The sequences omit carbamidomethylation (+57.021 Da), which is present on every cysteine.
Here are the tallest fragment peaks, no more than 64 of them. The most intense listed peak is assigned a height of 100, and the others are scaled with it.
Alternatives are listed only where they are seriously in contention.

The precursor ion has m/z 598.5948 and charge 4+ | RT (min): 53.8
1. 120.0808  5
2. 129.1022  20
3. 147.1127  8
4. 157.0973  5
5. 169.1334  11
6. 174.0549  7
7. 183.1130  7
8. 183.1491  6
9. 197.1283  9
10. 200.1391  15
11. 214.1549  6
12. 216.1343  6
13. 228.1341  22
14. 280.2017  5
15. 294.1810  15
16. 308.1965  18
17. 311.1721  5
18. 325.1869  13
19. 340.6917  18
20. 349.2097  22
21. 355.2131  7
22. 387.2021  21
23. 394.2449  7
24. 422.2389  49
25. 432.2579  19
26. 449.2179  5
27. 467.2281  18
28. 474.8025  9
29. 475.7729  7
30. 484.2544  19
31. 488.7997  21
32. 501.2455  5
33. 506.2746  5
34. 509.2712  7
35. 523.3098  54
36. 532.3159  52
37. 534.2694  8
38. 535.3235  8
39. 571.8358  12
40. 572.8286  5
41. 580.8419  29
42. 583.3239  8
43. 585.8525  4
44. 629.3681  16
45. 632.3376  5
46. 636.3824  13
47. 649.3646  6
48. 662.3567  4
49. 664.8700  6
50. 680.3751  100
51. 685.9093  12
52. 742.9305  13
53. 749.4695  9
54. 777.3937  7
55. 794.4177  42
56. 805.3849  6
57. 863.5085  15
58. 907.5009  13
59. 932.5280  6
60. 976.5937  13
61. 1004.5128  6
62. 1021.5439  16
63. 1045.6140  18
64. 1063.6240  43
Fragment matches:
147.1127,y1 +K
294.1810,y2 +F
484.2544,y3 +W(kyn)
583.3239,y4 +V
680.3751,y5 +P
340.6917,y5 2+
794.4177,y6 +N
907.5009,y7 +L
1021.5439,y8 +N
664.8700,y11 2+ +PPL
216.1343,b2 +SK
636.3824,b6
749.4695,b7 +L
863.5085,b8 +N
432.2579,b8 2+
976.5937,b9 +I
488.7997,b9 2+
1063.6240,b10 +S
532.3159,b10 2+
355.2131,b10 3+
580.8419,b11 2+ +P
629.3681,b12 2+ +P
685.9093,b13 2+ +L
742.9305,b14 2+ +N
129.1022,y1-H2O
467.2281,y3-NH3
777.3937,y6-NH3
1004.5128,y8-NH3
506.2746,b5-NH3
1045.6140,b10-H2O
523.3098,b10-H2O 2+
571.8358,b11-H2O 2+
169.1334,internal PV-CO
197.1283,internal PV
200.1391,internal LN-CO
228.1341,internal LN
308.1965,internal PPL
311.1721,internal NPV
325.1869,internal PLN
387.2021,internal PVW(kyn)
422.2389,internal PPLN
501.2455,internal NPVW(kyn)
534.2694,internal PVW(kyn)F
535.3235,internal PPLNL
649.3646,internal PPLNLN
120.0808,immonium F
Best hit: SKVAHILNISPPLNLNPVW(kyn)FK
ID confidence: 0.90
Formula: C113H179N29O28; Calculated mass: 2390.3474 Da; Bond coverage: 16 of 20; Source protein: Hydroxysteroid dehydrogenase-like protein 2 (HSDL2, Q6YN16); Organism: Homo sapiens; Precursor neutral mass: 2390.350 Da; Order not shown by the fragments: S1-K2, V3-I6

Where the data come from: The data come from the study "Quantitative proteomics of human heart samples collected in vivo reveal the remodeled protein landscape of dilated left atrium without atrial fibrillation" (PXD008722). Taxonomy: Homo sapiens. Deep label-free proteomics of cardiac biopsies taken during mitral valve surgery from patients with mitral valve regurgitation and dilated left atrium but no atrial fibrillation, comparing right atrium, left atrium and left ventricle. These runs cover only right atrial biopsies from three individuals, each pre-fractionated into 12 high-pH fractions. Conditions of this sample: material: right atrium biopsy; clinical group: mitral valve regurgitation; fraction: 7. Digestion: trypsin. Precursors were fragmented using HCD; instrument: Q Exactive.